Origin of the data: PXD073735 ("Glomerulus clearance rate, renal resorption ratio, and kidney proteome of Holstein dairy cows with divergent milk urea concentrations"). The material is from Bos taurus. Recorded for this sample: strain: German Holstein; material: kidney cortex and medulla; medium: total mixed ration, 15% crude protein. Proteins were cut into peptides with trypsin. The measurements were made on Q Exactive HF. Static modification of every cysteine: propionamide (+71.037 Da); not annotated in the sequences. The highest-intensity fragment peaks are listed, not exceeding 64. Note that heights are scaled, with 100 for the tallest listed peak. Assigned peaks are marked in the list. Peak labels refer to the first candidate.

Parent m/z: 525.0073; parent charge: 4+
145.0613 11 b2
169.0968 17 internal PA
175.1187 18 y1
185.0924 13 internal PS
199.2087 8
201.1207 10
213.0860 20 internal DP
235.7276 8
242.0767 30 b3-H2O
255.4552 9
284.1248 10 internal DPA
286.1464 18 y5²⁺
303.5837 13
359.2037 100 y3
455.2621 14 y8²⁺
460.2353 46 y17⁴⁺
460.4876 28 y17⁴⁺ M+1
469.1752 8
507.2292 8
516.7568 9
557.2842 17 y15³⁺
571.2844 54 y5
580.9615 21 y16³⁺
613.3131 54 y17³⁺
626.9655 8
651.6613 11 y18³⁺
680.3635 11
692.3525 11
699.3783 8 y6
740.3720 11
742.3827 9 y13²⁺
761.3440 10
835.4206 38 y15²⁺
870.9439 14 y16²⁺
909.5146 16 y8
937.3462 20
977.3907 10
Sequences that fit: {"GSDPAGETSEKEPLKPDPSR": 0.99}
Modified residues: none
Molecular formula: C87H141N25O35
Explained intensity: 79%
Cleavages seen: 10 of 19
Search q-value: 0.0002
Protein: ARVCF delta catenin family member (ARVCF, A0A3Q1LPQ8)
Organism: Bos taurus